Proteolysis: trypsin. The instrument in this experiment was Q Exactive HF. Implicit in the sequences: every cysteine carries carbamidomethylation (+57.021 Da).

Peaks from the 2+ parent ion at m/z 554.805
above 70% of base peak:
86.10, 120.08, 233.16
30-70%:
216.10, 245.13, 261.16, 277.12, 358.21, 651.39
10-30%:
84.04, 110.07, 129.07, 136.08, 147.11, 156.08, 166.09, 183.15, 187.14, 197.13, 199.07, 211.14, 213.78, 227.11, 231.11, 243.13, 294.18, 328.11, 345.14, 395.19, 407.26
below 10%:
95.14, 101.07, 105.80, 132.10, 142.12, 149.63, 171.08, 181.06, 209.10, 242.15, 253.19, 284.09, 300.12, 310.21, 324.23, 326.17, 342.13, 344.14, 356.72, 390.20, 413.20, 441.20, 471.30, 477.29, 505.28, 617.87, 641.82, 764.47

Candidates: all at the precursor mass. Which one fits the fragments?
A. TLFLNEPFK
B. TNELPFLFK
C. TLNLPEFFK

Option B, TNELPFLFK.

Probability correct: 99%
Matched peaks:
ion	m/z
imm. E-H2O	84.04
imm. L/I	86.10
imm. F	120.08
y1+	147.11
b2-NH3+	199.07
b2+	216.10
y2+	294.18
b3-NH3+	328.11
b3+	345.14
int. LPF	358.21
y3+	407.26
b4-NH3+	441.20
int. LPFL	471.30
int. PFLF	505.28
y5+	651.39
y6+	764.47